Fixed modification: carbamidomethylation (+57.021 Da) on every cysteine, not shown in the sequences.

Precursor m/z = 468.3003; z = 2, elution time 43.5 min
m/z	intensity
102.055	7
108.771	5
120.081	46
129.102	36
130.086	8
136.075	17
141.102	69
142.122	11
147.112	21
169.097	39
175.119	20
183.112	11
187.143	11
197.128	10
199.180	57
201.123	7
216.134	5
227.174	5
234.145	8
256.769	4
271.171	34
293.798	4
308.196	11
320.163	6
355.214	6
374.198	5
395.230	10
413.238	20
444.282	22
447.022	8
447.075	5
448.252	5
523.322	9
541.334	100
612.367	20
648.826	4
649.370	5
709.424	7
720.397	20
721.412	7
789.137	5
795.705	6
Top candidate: LIPAPPLSK
Probability: 0.99
Precursor mass error: +1.0 ppm; Cleavages seen: 6 of 8; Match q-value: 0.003; Protein: Neutrophil gelatinase-associated lipocalin (LCN2, P80188); Location: 27-35
Ion assignments:
- 541.334: y5
- 141.102: internal PA-CO
- 199.180: a2
- 169.097: internal PA
- 129.102: y1-H2O
- 271.171: y5 2+
- 444.282: y4
- 147.112: y1
- 612.367: y6
- 308.196: internal PPL
- 183.112: internal LS-H2O
- 395.230: internal PPLS
- 523.322: y5-H2O
- 234.145: y2
- 130.086: y1-NH3
- 709.424: y7
- 201.123: internal LS
- 355.214: y7 2+
- 227.174: b2
- 216.134: y2-H2O

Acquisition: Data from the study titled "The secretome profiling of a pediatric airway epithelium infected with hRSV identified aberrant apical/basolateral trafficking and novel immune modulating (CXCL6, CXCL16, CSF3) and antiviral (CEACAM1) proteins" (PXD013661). The origin of the sample is Homo sapiens. Conditions of this sample: material: well-differentiated pediatric bronchial epithelial cell culture secretome; time: 96 hours post-infection. For digestion, trypsin was used. Instrument: Q Exactive, HCD.